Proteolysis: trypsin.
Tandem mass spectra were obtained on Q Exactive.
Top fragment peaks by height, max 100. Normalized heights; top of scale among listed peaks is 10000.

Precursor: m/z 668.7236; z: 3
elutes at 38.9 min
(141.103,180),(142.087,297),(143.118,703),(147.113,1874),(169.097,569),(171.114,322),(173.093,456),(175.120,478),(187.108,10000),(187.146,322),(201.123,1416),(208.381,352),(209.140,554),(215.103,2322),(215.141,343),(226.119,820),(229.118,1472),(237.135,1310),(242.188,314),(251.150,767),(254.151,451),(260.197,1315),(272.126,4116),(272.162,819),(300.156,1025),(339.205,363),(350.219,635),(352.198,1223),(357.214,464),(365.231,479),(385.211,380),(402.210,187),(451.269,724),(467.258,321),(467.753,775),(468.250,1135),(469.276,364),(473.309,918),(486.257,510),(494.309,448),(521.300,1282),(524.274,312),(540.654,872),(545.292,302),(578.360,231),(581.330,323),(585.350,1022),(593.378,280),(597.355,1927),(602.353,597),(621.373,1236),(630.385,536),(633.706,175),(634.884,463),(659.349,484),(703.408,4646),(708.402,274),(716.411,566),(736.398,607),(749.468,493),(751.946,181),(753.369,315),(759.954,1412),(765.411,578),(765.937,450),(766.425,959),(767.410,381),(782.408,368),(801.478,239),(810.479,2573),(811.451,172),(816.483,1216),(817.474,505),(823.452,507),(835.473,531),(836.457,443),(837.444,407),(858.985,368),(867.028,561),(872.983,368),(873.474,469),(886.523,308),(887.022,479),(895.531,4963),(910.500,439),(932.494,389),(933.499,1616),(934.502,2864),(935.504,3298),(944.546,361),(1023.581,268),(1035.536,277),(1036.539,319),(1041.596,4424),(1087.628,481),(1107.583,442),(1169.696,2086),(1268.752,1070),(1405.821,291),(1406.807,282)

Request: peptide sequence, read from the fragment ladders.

The precursor, m/z 668.7236 with charge state 3+, has neutral mass 2003.149 Da.

y series from the C-terminal end, starting value H2O + H+ (19.018):
y1 147.113: +128.095 = K
y2 260.197: +113.084 = L/I
y? 602.353: +342.156 = unidentified residues
y? 703.408: +101.055 = T
y? 816.483: +113.075 = L/I
y? 944.546: +128.063 = Q
y? 1041.596: +97.050 = P
y? 1169.696: +128.100 = K
y? 1268.752: +99.056 = V
y? 1405.821: +137.069 = H
The gap from the last y ion to the whole peptide (MH+) is 598.34, which corresponds to unidentified residues

Series: b; read from: N-terminus; start: a proton (1.007):
b2 215.103: +214.096 = a gap, perhaps D + V
b3 272.126: +57.023 = G
b4 385.211: +113.085 = L/I
b5 486.257: +101.046 = T
b7 736.398: +250.141 = a gap, perhaps H + L/I
b8 835.473: +99.075 = V

Given the precursor mass, the b ion at 486.257 and the y ion at 1405.821 break bonds that are 113.09 apart: L/I

Putting the steps together: [214.096]GLTLHVKPQLT[342.156]LK. This is not a full sequence. L stands for leucine or isoleucine, which have the same mass.

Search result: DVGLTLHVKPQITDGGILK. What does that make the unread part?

DV accounts for the 214.096 gap (calc. 214.095).
DGGI accounts for the 342.156 gap (calc. 342.154).
Its calculated mass is 2003.142 Da, and the precursor gives 2003.149.

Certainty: 99%
Fragment assignments:
143.118 int(GL-CO)
147.113 y(1)
171.114 int(GL)
187.108 a(2)
187.146 y(3) 2+
209.140 int(HV-CO)
215.103 b(2)
215.141 int(LT)
226.119 int(PQ)
237.135 int(HV)
242.188 y(2)-H2O
251.150 int(LH)
254.151 int(GLT-H2O)
260.197 y(2)
272.126 b(3)
272.162 int(GLT)
339.205 int(PQI)
350.219 int(LHV)
352.198 y(7) 2+
357.214 a(4)
365.231 int(HVK)
385.211 b(4)
451.269 int(TLHV)
468.250 b(5)-H2O
486.257 b(5)
521.300 y(10) 2+
581.330 b(6)-H2O
585.350 y(11) 2+
597.355 y(17) 3+
602.353 y(6)
630.385 y(18) 3+
634.884 y(12) 2+
703.408 y(7)
708.402 a(7)
736.398 b(7)
759.954 y(14) 2+
801.478 y(15)-H2O 2+
810.479 y(15) 2+
816.483 y(8)
835.473 b(8)
867.028 y(16) 2+
872.983 b(17) 2+
886.523 y(17)-H2O 2+
887.022 y(17)-NH3 2+
895.531 y(17) 2+
944.546 y(9)
1023.581 y(10)-H2O
1041.596 y(10)
1169.696 y(11)
1268.752 y(12)
1405.821 y(13)